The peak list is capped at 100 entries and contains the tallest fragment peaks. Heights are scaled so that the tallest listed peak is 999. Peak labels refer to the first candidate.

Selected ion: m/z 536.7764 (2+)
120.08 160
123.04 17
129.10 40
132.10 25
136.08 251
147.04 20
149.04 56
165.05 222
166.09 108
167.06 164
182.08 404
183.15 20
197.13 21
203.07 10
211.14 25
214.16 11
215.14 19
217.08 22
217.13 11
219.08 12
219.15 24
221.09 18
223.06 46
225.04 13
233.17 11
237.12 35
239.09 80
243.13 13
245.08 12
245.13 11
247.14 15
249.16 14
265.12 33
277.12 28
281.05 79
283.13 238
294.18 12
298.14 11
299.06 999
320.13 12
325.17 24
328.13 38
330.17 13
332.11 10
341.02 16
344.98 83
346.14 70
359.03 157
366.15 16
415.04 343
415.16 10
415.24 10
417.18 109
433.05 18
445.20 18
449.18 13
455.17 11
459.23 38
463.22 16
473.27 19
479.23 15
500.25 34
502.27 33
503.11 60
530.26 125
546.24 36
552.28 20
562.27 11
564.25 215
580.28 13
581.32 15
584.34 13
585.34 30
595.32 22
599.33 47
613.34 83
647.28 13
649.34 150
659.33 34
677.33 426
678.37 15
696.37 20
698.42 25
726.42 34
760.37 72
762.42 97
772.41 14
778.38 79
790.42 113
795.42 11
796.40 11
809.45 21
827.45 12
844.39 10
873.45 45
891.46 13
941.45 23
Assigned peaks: y1 at 182.08, y2 at 283.13, b2 at 211.14, b4 at 459.23, b5 at 530.26, b6 at 677.33, b7 at 790.42, b8 at 891.46, y2-18 at 265.12, y7-18 at 844.39, y8-18 at 941.45, b3-18 at 294.18, b6-64 at 613.34, b6-18 at 659.33, b7-64 at 726.42, b7-18 at 772.41, b8-18 at 873.45, a2 at 183.15, a5 at 502.27, a6 at 649.34, a7 at 762.42, int. TM[+15.9949]A at 320.13, int. PTM[+15.9949]-18 at 328.13, int. PTM[+15.9949] at 346.14, int. M[+15.9949]AF at 366.15, int. PTM[+15.9949]A at 417.18, int. M[+15.9949]AFI at 479.23, int. PTM[+15.9949]AF at 564.25, immonium Y at 136.08
Sequences that fit:
- IPTM[+15.9949]AFITY | almost certain, 99%
Modifications: oxidation on M4 | Explained intensity: 42% | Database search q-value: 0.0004 | Source protein: Protein YIF1A (YIF1A, O95070) | Precursor neutral mass: 1071.538 Da

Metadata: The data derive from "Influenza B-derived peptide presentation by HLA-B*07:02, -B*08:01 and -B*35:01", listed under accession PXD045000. This sample is of Homo sapiens origin. The study identifies influenza B virus peptides presented by HLA-B*07:02, -B*08:01 and -B*35:01, using C1R B-lymphoblastoid cells transfected with each allele, infected with influenza B or left uninfected, and profiling HLA class I immunopeptidomes. This deposit holds the uninfected C1R.B*07:02 and C1R.B*35:01 samples, each split into 9 peptide fraction pools. Conditions of this sample: strain: C1R.B*35:01; material: B-lymphoblastoid cells; genotype: transfected with HLA-B*35:01; treatment: uninfected; extract: HLA class I peptides immunopurified with W6/32 antibody; fraction: pool 4. Protease: none. The peptides were measured on Q Exactive.